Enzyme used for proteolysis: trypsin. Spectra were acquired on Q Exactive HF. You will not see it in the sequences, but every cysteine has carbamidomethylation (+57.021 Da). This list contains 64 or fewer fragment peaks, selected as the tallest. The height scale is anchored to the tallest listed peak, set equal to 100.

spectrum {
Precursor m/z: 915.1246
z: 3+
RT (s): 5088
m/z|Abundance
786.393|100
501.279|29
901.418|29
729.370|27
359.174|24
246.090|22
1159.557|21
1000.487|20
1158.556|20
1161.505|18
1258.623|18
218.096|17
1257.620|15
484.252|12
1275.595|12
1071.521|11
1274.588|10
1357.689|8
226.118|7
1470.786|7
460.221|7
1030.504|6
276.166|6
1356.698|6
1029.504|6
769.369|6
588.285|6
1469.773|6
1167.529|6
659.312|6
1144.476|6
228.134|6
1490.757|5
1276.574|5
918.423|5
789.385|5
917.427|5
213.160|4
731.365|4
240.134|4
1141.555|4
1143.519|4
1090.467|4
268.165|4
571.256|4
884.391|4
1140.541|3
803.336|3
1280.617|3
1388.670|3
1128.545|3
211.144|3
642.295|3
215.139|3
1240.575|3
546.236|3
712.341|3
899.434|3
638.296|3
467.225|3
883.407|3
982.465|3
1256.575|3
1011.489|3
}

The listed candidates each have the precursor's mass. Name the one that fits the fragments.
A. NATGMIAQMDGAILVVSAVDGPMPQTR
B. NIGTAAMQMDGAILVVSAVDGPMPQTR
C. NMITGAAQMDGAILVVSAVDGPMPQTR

Candidate C, NMITGAAQMDGAILVVSAVDGPMPQTR. The number of matched b and y ions is 17 for A, 18 for B and 20 for C.

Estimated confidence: firm
Marked peaks:
  786.393 y7
  501.279 y4
  901.418 y8
  729.370 y6
  359.174 b3
  246.090 b2
  1159.557 y11 isotope
  1000.487 y9
  1158.556 y11
  1161.505 b12
  1258.623 y12 isotope
  218.096 a2
  1257.620 y12
  484.252 y4-NH3
  1275.595 b13 isotope
  1071.521 y10
  1274.588 b13
  226.118 int PQ
  1470.786 y14 isotope
  460.221 b4
  276.166 y2
  1356.698 y13
  769.369 b8-H2O
  588.285 b6
  1469.773 y14
  659.312 b7
  1144.476 b12-NH3
  918.423 b9
  213.160 int LV
  1090.467 b11
  571.256 b6-NH3
  884.391 y8-NH3
  1140.541 y11-H2O
  642.295 b7-NH3
  215.139 int IT
  712.341 y6-NH3
  883.407 y8-H2O
  982.465 y9-H2O
  1256.575 b13-H2O